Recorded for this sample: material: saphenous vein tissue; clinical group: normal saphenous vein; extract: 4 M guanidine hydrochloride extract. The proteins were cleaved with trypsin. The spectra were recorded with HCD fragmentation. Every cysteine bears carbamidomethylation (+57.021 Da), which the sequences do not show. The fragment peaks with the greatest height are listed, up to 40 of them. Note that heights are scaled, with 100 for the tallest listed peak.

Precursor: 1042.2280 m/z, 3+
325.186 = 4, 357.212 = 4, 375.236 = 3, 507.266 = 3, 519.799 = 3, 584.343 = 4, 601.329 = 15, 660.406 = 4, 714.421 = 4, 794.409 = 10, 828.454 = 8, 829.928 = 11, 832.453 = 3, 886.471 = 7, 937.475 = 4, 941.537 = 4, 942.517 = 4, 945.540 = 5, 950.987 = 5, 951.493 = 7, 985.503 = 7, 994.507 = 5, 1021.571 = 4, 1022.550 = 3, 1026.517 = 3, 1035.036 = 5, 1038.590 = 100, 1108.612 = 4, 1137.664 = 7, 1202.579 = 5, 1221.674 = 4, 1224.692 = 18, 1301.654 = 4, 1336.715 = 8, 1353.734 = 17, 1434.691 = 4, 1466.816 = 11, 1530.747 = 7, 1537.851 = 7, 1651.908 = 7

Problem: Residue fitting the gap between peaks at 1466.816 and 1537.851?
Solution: gap=71.035; residue=alanine (A); residue mass=71.037

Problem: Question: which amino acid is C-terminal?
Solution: R, that is, arginine.

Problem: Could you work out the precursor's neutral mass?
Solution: 3123.662 Da, obtained as 3 × (m/z − 1.00728).

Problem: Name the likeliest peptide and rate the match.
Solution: KLN[Deamidated]NLTFLYLDHNALESVPLNLPESLR, probability 90% / KLNN[Deamidated]LTFLYLDHNALESVPLNLPESLR, probability 10%
Positional isomers that this scan does not fully resolve.

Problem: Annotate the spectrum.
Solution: 375.236 -> y3, 601.329 -> y5, 828.454 -> y7, 941.537 -> y8, 1038.590 -> y9, 519.799 -> y9++, 1137.664 -> y10, 1224.692 -> y11, 1353.734 -> y12, 1466.816 -> y13, 1537.851 -> y14, 1651.908 -> y15, 357.212 -> b3, 584.343 -> b5, 832.453 -> b7, 945.540 -> b8, 1221.674 -> b10, 1336.715 -> b11, 794.409 -> b13++, 829.928 -> b14++, 886.471 -> b15++, 950.987 -> b16++, 994.507 -> b17++, 1021.571 -> y9-NH3, 985.503 -> b17-H2O++, 1035.036 -> b18-H2O++, 325.186 -> internal-PLN, 951.493 -> b16++ iso1

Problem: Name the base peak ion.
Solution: Peak at m/z 1038.590, assigned y9: the last 9 residues (PLNLPESLR), charge 1+.

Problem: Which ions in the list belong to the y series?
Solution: y3, y5, y7, y8, y9, y10, y11, y12, y13, y14 and y15.

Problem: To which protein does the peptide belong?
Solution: Mimecan (OGN, P20774), residues 211 to 237.